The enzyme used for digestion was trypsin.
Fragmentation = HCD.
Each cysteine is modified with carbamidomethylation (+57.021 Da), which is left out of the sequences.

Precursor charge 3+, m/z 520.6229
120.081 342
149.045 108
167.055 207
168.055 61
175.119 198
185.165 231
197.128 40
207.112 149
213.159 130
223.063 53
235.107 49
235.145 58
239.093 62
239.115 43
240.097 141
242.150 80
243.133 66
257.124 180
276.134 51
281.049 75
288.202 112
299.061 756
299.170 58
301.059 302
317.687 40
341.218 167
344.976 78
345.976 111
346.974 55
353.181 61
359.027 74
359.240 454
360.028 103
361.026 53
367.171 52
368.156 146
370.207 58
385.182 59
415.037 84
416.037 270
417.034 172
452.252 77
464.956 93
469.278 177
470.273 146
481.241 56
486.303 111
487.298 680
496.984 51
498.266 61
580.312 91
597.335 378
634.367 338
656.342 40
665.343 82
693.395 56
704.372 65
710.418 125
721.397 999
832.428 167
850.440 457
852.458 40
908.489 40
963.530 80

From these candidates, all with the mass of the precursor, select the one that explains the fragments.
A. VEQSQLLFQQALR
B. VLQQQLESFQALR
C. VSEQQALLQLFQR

Choice B (VLQQQLESFQALR).

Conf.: firm, 99%
Peak identities:
| m/z | ion |
|---|---|
| 721.40 | y6 |
| 487.30 | y4 |
| 850.44 | y7 |
| 359.24 | y3 |
| 597.34 | b5 |
| 120.08 | immonium F |
| 634.37 | y5 |
| 185.17 | a2 |
| 175.12 | y1 |
| 257.12 | int. QQ |
| 469.28 | b4 |
| 832.43 | y7-H2O |
| 341.22 | b3 |
| 207.11 | int. SF-CO |
| 470.27 | y4-NH3 |
| 213.16 | b2 |
| 710.42 | b6 |
| 288.20 | y2 |
| 580.31 | b5-NH3 |
| 665.34 | y11-H2O²⁺ |
| 963.53 | y8 |
| 242.15 | int. LQ |
| 452.25 | b4-NH3 |
| 243.13 | int. LE |
| 704.37 | y6-NH3 |
| 498.27 | int. LQQQ |
| 385.18 | int. QQQ |
| 370.21 | int. LQQ |
| 693.40 | b6-NH3 |
| 276.13 | int. FQ |
| 235.11 | int. SF |
| 908.49 | b8-H2O |
| 317.69 | y5²⁺ |